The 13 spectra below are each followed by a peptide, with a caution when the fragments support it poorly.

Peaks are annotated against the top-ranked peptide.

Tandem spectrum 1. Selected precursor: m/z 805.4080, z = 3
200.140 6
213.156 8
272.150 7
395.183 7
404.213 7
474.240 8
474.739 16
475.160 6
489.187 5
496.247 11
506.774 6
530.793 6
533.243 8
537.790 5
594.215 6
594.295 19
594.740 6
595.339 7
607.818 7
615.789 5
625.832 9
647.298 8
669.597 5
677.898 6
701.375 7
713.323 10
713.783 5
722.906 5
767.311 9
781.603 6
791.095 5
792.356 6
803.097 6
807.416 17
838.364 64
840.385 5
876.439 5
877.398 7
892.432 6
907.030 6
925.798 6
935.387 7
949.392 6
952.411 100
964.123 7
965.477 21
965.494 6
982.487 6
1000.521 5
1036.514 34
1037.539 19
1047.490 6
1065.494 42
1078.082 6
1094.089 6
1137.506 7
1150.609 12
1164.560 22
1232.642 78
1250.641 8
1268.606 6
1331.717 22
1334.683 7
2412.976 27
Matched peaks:
- 404.213: b7^2+
- 474.240: b9-18^2+
- 474.739: b9-17^2+
- 533.243: y9^2+
- 594.295: y5
- 625.832: b12^2+
- 722.906: b14-18^2+
- 807.416: b7
- 838.364: y7
- 876.439: b8-18
- 935.387: y8-17
- 952.411: y8
- 965.494: b9
- 1036.514: b10
- 1047.490: y9-18
- 1065.494: y9
- 1164.560: y10
- 1232.642: b12-18
- 1250.641: b12
- 1331.717: b13-18
Ranked matches:
1. LHPMSQLSAAITVLNN[Deamidated]ESNFAR | 80%

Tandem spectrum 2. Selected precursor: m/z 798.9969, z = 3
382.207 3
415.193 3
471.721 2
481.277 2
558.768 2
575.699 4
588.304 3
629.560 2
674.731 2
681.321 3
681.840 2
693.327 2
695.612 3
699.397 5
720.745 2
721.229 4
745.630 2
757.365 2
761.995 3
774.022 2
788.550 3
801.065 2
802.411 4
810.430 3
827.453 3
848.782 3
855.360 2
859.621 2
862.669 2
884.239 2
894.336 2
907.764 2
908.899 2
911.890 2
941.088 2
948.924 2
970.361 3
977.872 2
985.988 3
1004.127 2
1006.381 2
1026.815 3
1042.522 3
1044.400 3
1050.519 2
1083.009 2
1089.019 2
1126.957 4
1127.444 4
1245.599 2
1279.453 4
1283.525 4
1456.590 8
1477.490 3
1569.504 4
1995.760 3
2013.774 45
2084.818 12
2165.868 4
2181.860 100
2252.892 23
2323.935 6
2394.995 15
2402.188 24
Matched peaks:
- 382.207: b5
- 558.768: y10^2+
- 699.397: y7
- 810.430: y8-17
- 827.453: y8
- 894.336: y15^2+
- 1126.957: y20^2+
- 1245.599: y11
- 1279.453: b12
- 1995.760: y17-18
- 2013.774: y17
- 2084.818: y18
- 2181.860: y19
- 2252.892: y20
- 2323.935: y21
Ranked matches:
1. AAAPAPEEEMDEC[Carbamidomethyl]EQALAAEPK plus a calcium ion in place of two protons (+37.947 Da), site not determined | 40%

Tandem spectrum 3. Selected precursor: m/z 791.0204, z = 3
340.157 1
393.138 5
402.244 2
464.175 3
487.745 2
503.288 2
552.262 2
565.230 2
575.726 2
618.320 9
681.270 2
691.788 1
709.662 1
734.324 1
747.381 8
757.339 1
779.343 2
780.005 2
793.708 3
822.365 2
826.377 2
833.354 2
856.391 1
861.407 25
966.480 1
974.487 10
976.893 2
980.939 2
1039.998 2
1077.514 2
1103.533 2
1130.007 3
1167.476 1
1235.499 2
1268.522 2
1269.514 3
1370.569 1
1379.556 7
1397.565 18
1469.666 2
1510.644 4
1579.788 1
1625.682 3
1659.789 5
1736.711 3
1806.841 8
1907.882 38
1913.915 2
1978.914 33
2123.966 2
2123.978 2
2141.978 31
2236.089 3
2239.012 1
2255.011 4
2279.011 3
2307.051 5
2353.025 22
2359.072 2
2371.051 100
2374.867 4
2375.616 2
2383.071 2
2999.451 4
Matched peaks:
- 393.138: b3
- 402.244: y3
- 464.175: b4
- 487.745: y8^2+
- 503.288: y4
- 552.262: y9^2+
- 565.230: b5
- 575.726: b10-17^2+
- 618.320: y5
- 861.407: y7
- 974.487: y8
- 976.893: b17-17^2+
- 980.939: y17-18^2+
- 1103.533: y9
- 1167.476: b10
- 1268.522: b11
- 1269.514: b11 isotope
- 1379.556: b12-18
- 1397.565: b12
- 1510.644: b13
- 1625.682: b14
- 1659.789: y14
- 1736.711: b15-17
- 1806.841: y15
- 1907.882: y16
- 1978.914: y17
- 2123.966: y18-18
- 2141.978: y18
- 2239.012: y19-17
- 2371.051: precursor
Ranked matches:
1. N[Deamidated]NYATM[Oxidation]RPDSTEIDQDTINR | 65%
2. NN[Deamidated]YATM[Oxidation]RPDSTEIDQDTINR | 20%
3. N[Deamidated]NYATMRP[Oxidation]DSTEIDQDTINR | 10%

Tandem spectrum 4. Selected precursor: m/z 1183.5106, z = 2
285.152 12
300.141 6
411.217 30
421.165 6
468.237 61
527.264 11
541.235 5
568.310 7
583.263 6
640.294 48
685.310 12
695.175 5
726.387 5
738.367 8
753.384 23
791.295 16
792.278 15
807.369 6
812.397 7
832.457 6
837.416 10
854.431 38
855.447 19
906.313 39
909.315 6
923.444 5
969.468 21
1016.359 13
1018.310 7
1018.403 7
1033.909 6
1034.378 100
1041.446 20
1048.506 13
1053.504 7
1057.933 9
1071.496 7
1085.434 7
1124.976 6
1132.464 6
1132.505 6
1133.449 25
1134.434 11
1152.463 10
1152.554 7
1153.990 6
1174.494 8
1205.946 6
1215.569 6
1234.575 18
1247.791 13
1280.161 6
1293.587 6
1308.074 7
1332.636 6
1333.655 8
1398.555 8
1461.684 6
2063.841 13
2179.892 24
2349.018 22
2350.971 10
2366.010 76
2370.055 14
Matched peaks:
- 285.152: b3
- 411.217: y3
- 468.237: y4
- 583.263: y5
- 640.294: b7
- 753.384: b8
- 791.295: y7
- 837.416: b9-17
- 854.431: b9
- 906.313: y8
- 969.468: b10
- 1016.359: y9-18
- 1034.378: y9
- 1041.446: y19^2+
- 1053.504: b11-17
- 1124.976: y21-18^2+
- 1133.449: y10
- 1174.494: precursor-18^2+
- 1215.569: b12-18
- 1332.636: b13
- 2063.841: y19-18
- 2366.010: precursor
Ranked matches:
1. VANPSGNLTDTYVQDC[Trioxidation]GDGTYK | 90%

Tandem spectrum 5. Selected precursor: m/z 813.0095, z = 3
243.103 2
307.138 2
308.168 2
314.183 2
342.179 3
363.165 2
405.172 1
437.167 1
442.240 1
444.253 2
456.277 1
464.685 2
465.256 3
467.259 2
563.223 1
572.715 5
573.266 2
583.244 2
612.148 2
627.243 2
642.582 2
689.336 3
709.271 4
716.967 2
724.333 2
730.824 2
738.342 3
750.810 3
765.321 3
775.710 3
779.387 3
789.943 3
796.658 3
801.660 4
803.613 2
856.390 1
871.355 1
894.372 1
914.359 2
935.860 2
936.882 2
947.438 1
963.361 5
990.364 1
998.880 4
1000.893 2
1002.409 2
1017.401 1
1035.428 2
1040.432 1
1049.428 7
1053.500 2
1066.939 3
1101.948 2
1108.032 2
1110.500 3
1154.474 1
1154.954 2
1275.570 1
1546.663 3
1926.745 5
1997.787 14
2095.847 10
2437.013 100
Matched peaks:
- 307.138: y2
- 314.183: a4
- 342.179: b4
- 572.715: y8^2+
- 709.271: y10^2+
- 963.361: y14^2+
- 990.364: y15-17^2+
- 998.880: y15^2+
- 1275.570: b12-18
- 2095.847: y16
- 2437.013: precursor
Ranked matches:
1. GANVVAHEQNSWHDYC[Carbamidomethyl]FN[Deamidated]C[Carbamidomethyl]K | 65%

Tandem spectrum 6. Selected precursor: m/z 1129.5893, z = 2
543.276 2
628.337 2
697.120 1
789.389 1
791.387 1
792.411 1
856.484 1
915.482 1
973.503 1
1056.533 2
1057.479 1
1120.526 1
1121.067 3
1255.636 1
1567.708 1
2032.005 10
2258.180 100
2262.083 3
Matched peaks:
- 543.276: b5
- 789.389: y7
- 915.482: y16^2+
- 1056.533: b19^2+
- 1121.067: precursor-17^2+
- 2032.005: y18
- 2258.180: precursor
Ranked matches:
1. IISN[Deamidated]NLSNIEELKEIDADVK | 55%
2. IISNN[Deamidated]LSNIEELKEIDADVK | 5%

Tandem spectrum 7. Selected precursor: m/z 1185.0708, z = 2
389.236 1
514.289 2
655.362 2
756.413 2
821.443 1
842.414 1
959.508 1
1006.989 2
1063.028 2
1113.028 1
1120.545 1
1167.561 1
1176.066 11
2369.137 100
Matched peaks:
- 389.236: y3
- 655.362: b6
- 756.413: b7
- 842.414: y7
- 1063.028: y18^2+
- 1120.545: y19^2+
- 1176.066: precursor-18^2+
Ranked matches:
1. EN[Deamidated]LLALTTTYYNEGHC[Carbamidomethyl]VLEK | 85%

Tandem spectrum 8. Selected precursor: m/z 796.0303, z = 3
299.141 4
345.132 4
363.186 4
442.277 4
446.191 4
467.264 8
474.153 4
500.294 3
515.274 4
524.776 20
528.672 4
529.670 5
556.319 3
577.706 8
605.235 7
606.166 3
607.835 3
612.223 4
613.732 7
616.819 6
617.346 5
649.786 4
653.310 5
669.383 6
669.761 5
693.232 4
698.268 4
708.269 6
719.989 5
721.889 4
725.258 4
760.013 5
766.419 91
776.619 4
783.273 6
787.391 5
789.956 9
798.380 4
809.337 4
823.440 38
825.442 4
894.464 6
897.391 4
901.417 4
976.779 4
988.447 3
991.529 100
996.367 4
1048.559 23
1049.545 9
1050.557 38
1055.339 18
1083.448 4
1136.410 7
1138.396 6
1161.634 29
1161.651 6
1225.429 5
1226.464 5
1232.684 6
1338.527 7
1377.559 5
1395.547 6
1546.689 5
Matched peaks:
- 442.277: y4
- 524.776: y12^2+
- 556.319: y6
- 721.889: y16-18^2+
- 766.419: y8
- 823.440: y9
- 991.529: y11
- 1048.559: y12
- 1055.339: b9
- 1161.634: y13
- 1338.527: b12
- 1395.547: b13
Ranked matches:
1. SC[Carbamidomethyl]SC[Carbamidomethyl]SETNEVALGPAGPP[Oxidation]GGPGLR | 35%

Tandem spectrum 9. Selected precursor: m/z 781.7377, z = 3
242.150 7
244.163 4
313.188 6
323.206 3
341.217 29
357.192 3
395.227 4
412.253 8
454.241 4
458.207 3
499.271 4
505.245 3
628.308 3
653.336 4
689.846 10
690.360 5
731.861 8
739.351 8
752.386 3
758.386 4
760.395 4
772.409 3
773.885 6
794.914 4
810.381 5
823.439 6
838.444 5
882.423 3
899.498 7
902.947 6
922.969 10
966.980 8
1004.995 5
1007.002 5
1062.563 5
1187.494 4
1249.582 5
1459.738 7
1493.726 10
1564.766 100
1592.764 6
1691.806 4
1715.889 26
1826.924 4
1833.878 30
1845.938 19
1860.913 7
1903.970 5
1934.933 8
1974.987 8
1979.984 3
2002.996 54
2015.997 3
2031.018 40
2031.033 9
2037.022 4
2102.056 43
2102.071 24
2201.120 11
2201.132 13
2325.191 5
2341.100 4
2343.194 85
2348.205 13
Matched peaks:
- 242.150: b3
- 244.163: y2
- 313.188: b4
- 323.206: y3-18
- 341.217: y3
- 357.192: internal-VAW
- 395.227: y4-17
- 412.253: y4
- 458.207: internal-AWEA
- 499.271: b5
- 628.308: b6
- 922.969: y17^2+
- 1007.002: y18-18^2+
- 1249.582: y11
- 1459.738: y13
- 1715.889: y16
- 1826.924: y17-18
- 1974.987: a19
- 2002.996: b19
- 2031.018: y18
- 2102.056: y19
- 2201.120: y20
- 2343.194: precursor
Ranked matches:
1. AAVAWEAGKPLSIEEIEVAPPK plus a calcium ion in place of two protons (+37.947 Da), site not determined | 40%

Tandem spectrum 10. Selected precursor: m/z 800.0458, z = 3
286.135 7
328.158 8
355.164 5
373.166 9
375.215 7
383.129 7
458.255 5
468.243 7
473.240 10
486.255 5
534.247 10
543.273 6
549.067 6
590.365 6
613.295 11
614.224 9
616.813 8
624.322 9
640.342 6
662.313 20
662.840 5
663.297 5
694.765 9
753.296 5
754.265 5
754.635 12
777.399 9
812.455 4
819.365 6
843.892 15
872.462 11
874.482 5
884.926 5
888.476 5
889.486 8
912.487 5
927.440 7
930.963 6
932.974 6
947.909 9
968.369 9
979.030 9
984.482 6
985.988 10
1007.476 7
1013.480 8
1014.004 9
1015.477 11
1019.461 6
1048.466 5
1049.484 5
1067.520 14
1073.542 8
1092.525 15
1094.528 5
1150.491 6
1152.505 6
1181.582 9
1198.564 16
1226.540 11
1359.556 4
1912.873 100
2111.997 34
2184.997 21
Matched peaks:
- 286.135: b3
- 355.164: b4-18
- 373.166: b4
- 468.243: b5-18
- 486.255: b5
- 534.247: y4
- 543.273: b6
- 662.313: y5
- 884.926: y14^2+
- 888.476: y7
- 1013.480: y17^2+
- 1048.466: y18-17^2+
- 1092.525: y19^2+
- 1152.505: b11
- 1912.873: y16
Ranked matches:
1. DVASLGSQLQDTQELLQEETR with a potassium ion in place of a proton (+37.956 Da); the site is not settled | 90%

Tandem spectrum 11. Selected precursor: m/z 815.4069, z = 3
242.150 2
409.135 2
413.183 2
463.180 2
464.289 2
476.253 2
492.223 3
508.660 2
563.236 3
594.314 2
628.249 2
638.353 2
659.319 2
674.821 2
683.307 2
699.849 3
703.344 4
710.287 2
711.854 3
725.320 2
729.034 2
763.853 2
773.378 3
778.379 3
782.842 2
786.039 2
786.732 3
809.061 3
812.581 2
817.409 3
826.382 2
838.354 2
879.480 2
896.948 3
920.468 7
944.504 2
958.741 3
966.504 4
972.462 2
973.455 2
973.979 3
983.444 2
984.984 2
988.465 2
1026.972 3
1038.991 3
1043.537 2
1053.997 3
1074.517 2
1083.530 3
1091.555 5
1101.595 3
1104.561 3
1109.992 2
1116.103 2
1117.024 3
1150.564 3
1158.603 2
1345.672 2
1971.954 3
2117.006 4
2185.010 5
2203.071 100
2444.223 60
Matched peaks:
- 242.150: b2
- 464.289: y4
- 476.253: b4
- 683.307: b12^2+
- 879.480: y8
- 896.948: b16^2+
- 966.504: y9
- 984.984: y18^2+
- 2185.010: b20
- 2203.071: y20
- 2444.223: precursor
Ranked matches:
1. LQPHEFQGGTFTISNLGMFGIK with a sodium ion in place of a proton (+21.982 Da); the site is not settled | 40%

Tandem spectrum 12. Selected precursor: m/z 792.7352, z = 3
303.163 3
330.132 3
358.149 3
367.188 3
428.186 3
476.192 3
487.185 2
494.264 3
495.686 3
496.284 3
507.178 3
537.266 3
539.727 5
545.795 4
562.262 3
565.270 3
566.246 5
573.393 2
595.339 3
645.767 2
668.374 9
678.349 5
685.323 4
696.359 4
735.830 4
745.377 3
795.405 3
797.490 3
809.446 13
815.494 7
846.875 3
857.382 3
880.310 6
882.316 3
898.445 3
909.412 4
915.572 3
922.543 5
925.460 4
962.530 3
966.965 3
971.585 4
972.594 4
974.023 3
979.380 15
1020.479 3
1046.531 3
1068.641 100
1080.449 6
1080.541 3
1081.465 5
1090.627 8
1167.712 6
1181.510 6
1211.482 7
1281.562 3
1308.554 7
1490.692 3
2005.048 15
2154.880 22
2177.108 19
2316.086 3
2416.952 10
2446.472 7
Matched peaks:
- 573.393: y5
- 797.490: y7-18
- 815.494: y7
- 880.310: b8
- 971.585: y9
- 972.594: y9 isotope
- 979.380: b9
- 1068.641: y10
- 1080.541: y20-17^2+
- 1167.712: y11
- 1308.554: b12
- 2005.048: y18
- 2177.108: y20
Ranked matches:
1. AQGDPMEEVVMVPGVQNSLLLK with a sodium ion in place of a proton (+21.982 Da); the site is not settled | 40%

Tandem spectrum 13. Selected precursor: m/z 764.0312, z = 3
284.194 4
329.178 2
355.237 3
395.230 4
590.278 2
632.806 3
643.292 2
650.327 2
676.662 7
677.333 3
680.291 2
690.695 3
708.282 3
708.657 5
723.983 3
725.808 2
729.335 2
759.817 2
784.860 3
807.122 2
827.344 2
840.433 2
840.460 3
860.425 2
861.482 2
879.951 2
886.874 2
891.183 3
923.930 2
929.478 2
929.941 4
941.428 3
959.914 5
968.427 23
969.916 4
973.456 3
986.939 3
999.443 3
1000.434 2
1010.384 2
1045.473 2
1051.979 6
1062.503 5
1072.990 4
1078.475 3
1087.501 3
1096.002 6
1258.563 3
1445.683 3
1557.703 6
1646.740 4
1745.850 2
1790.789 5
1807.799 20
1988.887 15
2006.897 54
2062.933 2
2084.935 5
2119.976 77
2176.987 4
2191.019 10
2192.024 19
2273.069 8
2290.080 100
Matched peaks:
- 284.194: b3
- 355.237: b4
- 395.230: y3
- 725.808: b13^2+
- 840.460: y7
- 959.914: y16-17^2+
- 968.427: y16^2+
- 1051.979: y18-17^2+
- 1087.501: y19-17^2+
- 1096.002: y19^2+
- 1258.563: y10
- 1557.703: y13
- 1790.789: y15-17
- 1807.799: y15
- 1988.887: y17-18
- 2006.897: y17
- 2119.976: y18
- 2191.019: y19
- 2192.024: y19 isotope
- 2290.080: precursor
Ranked matches:
1. VALAQYSDALHNEFQLGTFK, carrying a calcium ion in place of two protons (+37.947 Da) at an undetermined site | 40%

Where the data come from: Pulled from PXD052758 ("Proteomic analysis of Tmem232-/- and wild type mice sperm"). Sampled organism(s): Mus musculus. Proteolysis: trypsin. The instrument used was timsTOF Pro. Charge deconvolution was applied to those fragments whose charge was readable.